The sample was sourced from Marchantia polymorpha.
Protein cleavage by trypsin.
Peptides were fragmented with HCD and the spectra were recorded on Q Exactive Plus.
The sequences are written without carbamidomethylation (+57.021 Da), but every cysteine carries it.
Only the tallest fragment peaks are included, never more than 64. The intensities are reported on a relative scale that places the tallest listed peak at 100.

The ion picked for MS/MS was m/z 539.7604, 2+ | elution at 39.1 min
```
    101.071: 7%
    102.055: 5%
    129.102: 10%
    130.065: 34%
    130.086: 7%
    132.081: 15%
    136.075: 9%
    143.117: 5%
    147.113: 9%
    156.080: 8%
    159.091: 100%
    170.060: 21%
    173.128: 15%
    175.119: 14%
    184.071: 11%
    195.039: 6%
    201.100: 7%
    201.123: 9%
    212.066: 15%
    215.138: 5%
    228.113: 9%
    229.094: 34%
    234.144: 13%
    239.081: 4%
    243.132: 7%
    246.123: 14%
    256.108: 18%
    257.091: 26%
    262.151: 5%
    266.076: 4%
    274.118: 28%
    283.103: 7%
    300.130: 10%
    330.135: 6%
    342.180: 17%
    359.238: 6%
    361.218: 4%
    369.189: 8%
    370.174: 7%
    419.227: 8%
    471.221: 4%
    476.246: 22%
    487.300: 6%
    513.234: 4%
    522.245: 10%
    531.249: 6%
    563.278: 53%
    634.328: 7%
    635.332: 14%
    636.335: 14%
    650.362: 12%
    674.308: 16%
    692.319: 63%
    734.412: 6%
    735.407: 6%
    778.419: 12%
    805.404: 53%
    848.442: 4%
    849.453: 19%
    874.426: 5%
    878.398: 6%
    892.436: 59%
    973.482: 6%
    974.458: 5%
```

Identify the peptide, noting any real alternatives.
WSIESGGQSK (confidence 0.99)

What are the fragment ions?
101.071 immonium Q, 102.055 immonium E, 129.102 y1-H2O, 130.086 y1-NH3, 147.113 y1, 159.091 immonium W, 173.128 internal-SI-CO, 201.123 internal-SI, 215.138 internal-IE-CO, 234.144 y2, 243.132 internal-IE, 246.123 a2, 256.108 b2-H2O, 274.118 b2, 369.189 b3-H2O, 419.227 y4, 476.246 y5, 531.249 prec-NH3^2+, 563.278 y6, 674.308 y7-H2O, 692.319 y7, 805.404 y8, 874.426 y9-H2O, 892.436 y9

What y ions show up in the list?
y1, y2, y4, y5, y6, y7, y8 and y9.

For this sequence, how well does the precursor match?
Taking 539.7618 as the calculated m/z, the error equals -2.6 ppm.